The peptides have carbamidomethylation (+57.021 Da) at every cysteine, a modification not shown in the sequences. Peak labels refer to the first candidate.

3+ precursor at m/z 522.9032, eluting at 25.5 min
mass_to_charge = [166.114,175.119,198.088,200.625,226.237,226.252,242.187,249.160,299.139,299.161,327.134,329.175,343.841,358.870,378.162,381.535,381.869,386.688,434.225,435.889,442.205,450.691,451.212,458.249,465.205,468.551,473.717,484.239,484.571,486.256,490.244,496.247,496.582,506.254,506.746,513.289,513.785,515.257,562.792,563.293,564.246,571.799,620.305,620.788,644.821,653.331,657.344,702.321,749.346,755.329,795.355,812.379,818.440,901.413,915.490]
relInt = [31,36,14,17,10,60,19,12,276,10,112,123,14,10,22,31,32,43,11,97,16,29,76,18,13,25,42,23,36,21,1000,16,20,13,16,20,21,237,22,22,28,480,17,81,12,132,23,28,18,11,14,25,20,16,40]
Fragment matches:
| m/z | ion |
|---|---|
| 166.11 | y2^2 |
| 175.12 | y1 |
| 200.63 | y3-98^2 |
| 242.19 | int. LK |
| 299.14 | a2 |
| 327.13 | b2 |
| 329.18 | y6-98^2 |
| 378.16 | y6^2 |
| 386.69 | y7-98^2 |
| 451.21 | y8-98^2 |
| 468.55 | y11^3 |
| 486.26 | int. LKED |
| 490.24 | precursor-98^3 |
| 515.26 | y9-98^2 |
| 564.25 | y9^2 |
| 571.80 | y10-98^2 |
| 620.79 | y10^2 |
| 653.33 | y11-98^2 |
| 657.34 | y6-98 |
| 702.32 | y11^2 |
| 755.33 | y6 |
| 795.36 | b6-17 |
| 812.38 | b6 |
| 901.41 | y8-98 |
Rank 1: YYLKEDGAES(ph)RR [confident, 99%]
Chemical formula: C64H100N19O25P
Calculated monoisotopic mass: 1565.6875 Da
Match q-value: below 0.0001
Protein match: Monosaccharide-sensing protein 1 (MSSP1, Q96290)
Location: 437-448
Precursor neutral mass: 1565.688 Da

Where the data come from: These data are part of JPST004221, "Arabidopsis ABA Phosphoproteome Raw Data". Sample from Arabidopsis thaliana. The study tracks how the Arabidopsis phosphoproteome responds to abscisic acid over time in shoots and roots. Two-week-old wild-type Col-0 seedlings were treated with 50 µM ABA for 0, 15, 30 and 90 min, with three independent biological replicates per condition. Phosphopeptides enriched by HAMMOC (hydroxy acid-modified metal oxide chromatography); label-free quantification by data-dependent acquisition on a Q Exactive. Sample details: strain: Col-0; genotype: wild type; material: root; treatment: abscisic acid (ABA); dose: 50 µM; time: 0 min; extract: phosphopeptide enrichment (HAMMOC). The enzyme used for digestion was trypsin. Setup: Q Exactive, HCD.